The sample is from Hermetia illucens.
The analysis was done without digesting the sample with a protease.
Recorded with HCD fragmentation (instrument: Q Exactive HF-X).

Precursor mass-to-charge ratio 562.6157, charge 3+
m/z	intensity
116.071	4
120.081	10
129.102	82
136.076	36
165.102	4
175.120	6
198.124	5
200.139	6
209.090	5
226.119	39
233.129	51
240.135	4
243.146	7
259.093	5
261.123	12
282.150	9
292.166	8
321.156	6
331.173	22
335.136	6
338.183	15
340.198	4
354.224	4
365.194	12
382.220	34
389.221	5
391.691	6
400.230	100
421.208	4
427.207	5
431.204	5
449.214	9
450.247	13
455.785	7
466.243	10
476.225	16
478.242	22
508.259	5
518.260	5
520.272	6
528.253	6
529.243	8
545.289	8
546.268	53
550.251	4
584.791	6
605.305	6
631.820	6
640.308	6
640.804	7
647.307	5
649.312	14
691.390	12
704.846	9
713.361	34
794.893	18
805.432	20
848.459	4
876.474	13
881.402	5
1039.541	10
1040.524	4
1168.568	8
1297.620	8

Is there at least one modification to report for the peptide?
The answer is no.

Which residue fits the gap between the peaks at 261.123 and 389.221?
The two peaks differ by 128.098; this matches lysine (K), residue mass 128.095.

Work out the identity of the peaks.
y2 = 338.183, y3 = 466.243, y4++ = 282.150, y5 = 691.390, y6 = 805.432, y7 = 876.474, y8 = 1039.541, y8++ = 520.272, y9 = 1168.568, y9++ = 584.791, y10 = 1297.620, y10++ = 649.312, y11++ = 713.361, y12++ = 794.893, b2 = 261.123, b3 = 389.221, b4 = 518.260, b5 = 647.307, b7 = 881.402, y2-NH3 = 321.156, y3-NH3 = 449.214, y4-NH3 = 546.268, y10-H2O++ = 640.308, y10-NH3++ = 640.804, y11-NH3++ = 704.846, a2 = 233.129, internal PQ-CO = 198.124, internal PQ = 226.119, internal NK = 243.146, internal EE = 259.093, internal YK = 292.166, internal NKP = 340.198, internal PQR = 382.220, internal YKE = 421.208, internal YKEE = 550.251, imm Y = 136.076

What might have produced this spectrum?
PYKEEYANKPQRY (firm, 99%)

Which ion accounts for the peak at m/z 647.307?
Peak m/z 647.307 -> b5: the first 5 residues (PYKEE), charge 1+.

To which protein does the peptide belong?
Pupal cuticle protein Edg-78E (HERILL_LOCUS13158, A0A7R8V0P3), residues 122 to 134; number of other genes with the same peptide: 1.

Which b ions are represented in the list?
b2, b3, b4, b5 and b7.